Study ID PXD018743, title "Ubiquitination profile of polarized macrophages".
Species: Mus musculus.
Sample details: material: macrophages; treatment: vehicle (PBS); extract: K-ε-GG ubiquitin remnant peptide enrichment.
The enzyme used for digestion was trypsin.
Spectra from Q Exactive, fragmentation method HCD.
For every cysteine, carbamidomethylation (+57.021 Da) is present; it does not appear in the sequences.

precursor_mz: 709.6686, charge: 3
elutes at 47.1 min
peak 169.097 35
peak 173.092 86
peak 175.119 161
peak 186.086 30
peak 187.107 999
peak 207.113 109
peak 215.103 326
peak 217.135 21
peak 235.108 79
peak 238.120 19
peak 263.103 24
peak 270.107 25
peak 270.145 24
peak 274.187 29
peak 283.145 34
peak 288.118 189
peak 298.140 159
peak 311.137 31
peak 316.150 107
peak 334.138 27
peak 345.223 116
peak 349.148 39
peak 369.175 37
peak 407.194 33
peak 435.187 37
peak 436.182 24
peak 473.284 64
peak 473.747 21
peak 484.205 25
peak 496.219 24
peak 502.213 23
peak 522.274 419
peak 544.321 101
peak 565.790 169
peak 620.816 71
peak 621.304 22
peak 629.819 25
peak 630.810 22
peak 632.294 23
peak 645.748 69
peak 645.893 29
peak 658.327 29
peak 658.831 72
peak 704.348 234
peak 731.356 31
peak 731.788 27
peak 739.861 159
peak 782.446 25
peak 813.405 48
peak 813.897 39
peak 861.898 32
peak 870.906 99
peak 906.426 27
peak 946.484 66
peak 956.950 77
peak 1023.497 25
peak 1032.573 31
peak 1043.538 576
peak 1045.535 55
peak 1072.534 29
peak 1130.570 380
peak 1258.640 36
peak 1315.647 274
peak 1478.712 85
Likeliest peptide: DVTADFYGQSPK(gg)CAQAVR (0.99)
Elemental formula: C90H139N27O31S; Theoretical neutral mass: 2125.9851 Da; Explained intensity: 88%; Bonds covered: 16 of 17; From protein: Dipeptidyl peptidase 2 (Dpp7, Q9ET22); Protein positions: 214-231; Protein's organism: Mus musculus; Neutral mass: 2125.984 Da
Peak identities:
175.119: y1 +R
274.187: y2 +V
345.223: y3 +A
473.284: y4 +Q
544.321: y5 +A
704.348: y6 +C
946.484: y7 +K(gg)
473.747: y7(2+)
1043.538: y8 +P
522.274: y8(2+)
1130.570: y9 +S
565.790: y9(2+)
1258.640: y10 +Q
629.819: y10(2+)
1315.647: y11 +G
658.327: y11(2+)
1478.712: y12 +Y
739.861: y12(2+)
870.906: y14(2+) +DF
906.426: y15(2+) +A
956.950: y16(2+) +T
215.103: b2 +DV
316.150: b3 +T
502.213: b5 +AD
620.816: y10-H2O(2+)
621.304: y10-NH3(2+)
731.356: y12-NH3(2+)
861.898: y14-H2O(2+)
298.140: b3-H2O
369.175: b4-H2O
484.205: b5-H2O
187.107: a2
173.092: internal-TA
186.086: internal-GQ
235.108: internal-DF-CO
263.103: internal-DF
270.107: internal-TAD-H2O
283.145: internal-FY-CO
288.118: internal-TAD
311.137: internal-FY
334.138: internal-ADF
349.148: internal-YGQ
435.187: internal-TADF
436.182: internal-YGQS
496.219: internal-FYGQ